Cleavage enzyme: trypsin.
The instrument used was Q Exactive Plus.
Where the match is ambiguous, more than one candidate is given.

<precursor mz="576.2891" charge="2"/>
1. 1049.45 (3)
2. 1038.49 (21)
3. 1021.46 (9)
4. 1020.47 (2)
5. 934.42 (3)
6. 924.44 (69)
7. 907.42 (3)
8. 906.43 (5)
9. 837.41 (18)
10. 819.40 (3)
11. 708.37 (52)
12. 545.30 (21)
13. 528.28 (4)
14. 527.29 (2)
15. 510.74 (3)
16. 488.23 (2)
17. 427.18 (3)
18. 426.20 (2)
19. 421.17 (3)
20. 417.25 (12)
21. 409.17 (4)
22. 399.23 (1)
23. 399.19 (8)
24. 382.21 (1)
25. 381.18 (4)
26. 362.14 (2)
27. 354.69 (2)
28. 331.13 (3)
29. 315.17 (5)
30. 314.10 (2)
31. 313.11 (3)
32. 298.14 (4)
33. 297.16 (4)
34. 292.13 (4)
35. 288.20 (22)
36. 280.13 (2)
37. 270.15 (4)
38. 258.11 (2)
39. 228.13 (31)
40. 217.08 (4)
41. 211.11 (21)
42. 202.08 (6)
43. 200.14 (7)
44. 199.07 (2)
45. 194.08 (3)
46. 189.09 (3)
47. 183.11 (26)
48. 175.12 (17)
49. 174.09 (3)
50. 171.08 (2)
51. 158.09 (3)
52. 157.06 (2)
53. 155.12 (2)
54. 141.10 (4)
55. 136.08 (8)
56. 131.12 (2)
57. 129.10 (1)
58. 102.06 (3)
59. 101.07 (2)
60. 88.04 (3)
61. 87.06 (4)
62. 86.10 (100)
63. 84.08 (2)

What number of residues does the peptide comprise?
9 residues long.

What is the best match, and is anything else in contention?
LNSEYQELR
Match confidence: confident, 99%

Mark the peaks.
86.10 -> immonium L/I, 87.06 -> immonium N, 101.07 -> immonium Q, 102.06 -> immonium E, 136.08 -> immonium Y, 158.09 -> y1-NH3, 174.09 -> int(NS-CO), 175.12 -> y1, 189.09 -> int(SE-CO), 199.07 -> int(SE-H2O), 200.14 -> a2, 202.08 -> int(NS), 211.11 -> b2-NH3, 217.08 -> int(SE), 228.13 -> b2, 258.11 -> int(QE), 288.20 -> y2, 292.13 -> int(YQ), 297.16 -> b3-H2O, 298.14 -> b3-NH3, 313.11 -> int(NSE-H2O), 315.17 -> b3, 331.13 -> int(NSE), 354.69 -> y5^2, 399.23 -> y3-H2O, 417.25 -> y3, 421.17 -> int(EYQ), 426.20 -> b4-H2O, 427.18 -> b4-NH3, 510.74 -> y8-H2O^2, 527.29 -> y4-H2O, 528.28 -> y4-NH3, 545.30 -> y4, 708.37 -> y5, 819.40 -> y6-H2O, 837.41 -> y6, 906.43 -> y7-H2O, 907.42 -> y7-NH3, 924.44 -> y7, 1020.47 -> y8-H2O, 1021.46 -> y8-NH3, 1038.49 -> y8

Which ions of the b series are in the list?
b2 and b3.

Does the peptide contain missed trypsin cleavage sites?
Missed sites: 0.

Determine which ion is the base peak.
m/z 86.10 is assigned as immonium L/I, that is, the immonium ion of leucine or isoleucine.

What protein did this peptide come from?
Optineurin (optn, Q5M7B7), residues 358 to 366; number of other genes with the same peptide: 2.